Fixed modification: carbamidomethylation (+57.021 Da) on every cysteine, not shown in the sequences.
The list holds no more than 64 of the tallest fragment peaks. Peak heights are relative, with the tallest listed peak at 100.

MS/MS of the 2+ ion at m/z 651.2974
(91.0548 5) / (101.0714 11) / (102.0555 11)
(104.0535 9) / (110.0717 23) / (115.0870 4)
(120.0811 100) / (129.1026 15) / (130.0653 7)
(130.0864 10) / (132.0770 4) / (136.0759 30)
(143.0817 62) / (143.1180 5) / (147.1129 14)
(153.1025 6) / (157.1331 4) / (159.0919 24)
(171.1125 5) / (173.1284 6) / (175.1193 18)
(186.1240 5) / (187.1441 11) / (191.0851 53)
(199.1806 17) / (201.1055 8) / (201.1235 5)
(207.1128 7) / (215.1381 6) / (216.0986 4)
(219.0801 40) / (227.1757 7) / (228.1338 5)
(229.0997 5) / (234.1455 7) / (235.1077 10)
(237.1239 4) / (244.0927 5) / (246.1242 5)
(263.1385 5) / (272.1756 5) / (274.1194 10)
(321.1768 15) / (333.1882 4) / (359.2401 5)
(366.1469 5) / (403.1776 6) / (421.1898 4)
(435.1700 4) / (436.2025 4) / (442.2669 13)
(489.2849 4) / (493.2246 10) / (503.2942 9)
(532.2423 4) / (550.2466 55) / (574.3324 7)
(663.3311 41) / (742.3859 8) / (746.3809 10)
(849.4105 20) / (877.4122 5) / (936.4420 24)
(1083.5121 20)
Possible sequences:
#1 SMFSWLGGDSSK (prob. 0.99)
Molecular formula: C57H84N14O19S
Matched intensity: 60%
Bond coverage: 10 of 11
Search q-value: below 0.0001
Fragment ions: y1 (147.11); y2 (234.15); y3 (321.18); y4 (436.20); y5 (493.22); y6 (550.25); y7 (663.33); y8 (849.41); y9 (936.44); y10 (1083.51); b2 (219.08); b3 (366.15); y1-H2O (129.10); y1-NH3 (130.09); b4-H2O (435.17); a2 (191.09); int. LG-CO (143.12); int. LG (171.11); int. FS-CO (207.11); int. LGG (228.13); int. FS (235.11); int. SW-CO (246.12); int. SW (274.12); int. FSW-H2O (403.18); int. FSW (421.19); imm M (104.05); imm F (120.08); imm W (159.09)

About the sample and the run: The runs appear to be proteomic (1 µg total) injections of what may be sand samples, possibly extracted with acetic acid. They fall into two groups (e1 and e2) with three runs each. The enzyme used for digestion was trypsin. Fragmentation technique: HCD.